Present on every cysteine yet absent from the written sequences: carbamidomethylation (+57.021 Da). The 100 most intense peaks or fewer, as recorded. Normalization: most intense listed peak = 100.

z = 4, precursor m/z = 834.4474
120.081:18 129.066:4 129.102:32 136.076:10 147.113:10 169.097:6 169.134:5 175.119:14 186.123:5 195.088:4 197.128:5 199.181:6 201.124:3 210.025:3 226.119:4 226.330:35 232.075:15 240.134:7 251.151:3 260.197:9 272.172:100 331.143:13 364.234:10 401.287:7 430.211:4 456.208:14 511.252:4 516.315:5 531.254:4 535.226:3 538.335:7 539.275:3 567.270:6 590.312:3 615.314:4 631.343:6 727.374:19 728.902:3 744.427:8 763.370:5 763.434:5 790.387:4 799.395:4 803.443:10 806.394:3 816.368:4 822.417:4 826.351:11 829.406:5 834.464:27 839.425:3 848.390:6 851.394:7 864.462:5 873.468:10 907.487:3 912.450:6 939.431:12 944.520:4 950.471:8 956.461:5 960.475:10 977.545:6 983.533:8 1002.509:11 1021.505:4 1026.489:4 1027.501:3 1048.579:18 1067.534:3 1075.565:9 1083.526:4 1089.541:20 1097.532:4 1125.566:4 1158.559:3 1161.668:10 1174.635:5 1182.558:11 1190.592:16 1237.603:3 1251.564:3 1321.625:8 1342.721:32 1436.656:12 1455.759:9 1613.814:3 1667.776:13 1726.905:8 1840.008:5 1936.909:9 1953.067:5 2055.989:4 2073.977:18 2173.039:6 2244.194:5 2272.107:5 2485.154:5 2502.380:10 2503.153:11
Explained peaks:
mz,ion
175.119,y1
199.181,a2
272.172,y2
364.234,b3
430.211,internal MVAQ
456.208,internal PVGSD
531.254,y5
727.374,y7
907.487,b9
912.450,y9
983.533,b29 3+
1026.489,y10
1027.501,y10 M+1
1125.566,y11
1726.905,b17
1840.008,b18
1953.067,b19
Proposed peptide: ILHGGMVAQQGLLHVGDIIKEVNGQPVGSDPR
Match probability: 0.90
PTMs: none
Chemical formula: C145H240N44O44S
Intensity explained: 24%
Bond coverage: 13 of 31
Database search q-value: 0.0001
Probably co-isolated: FREFLEAQDDYEPSWSLQDK (3+), giving y1 147.113, y5 590.312, b6 822.417, y8 960.475, b8 1021.505, b10 1251.564

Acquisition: Biological source: Rattus norvegicus. Recorded for this sample: strain: Brown Norway; material: visual cortex. Proteins were proteolysed with trypsin. The peptides were measured on Orbitrap Exploris 480.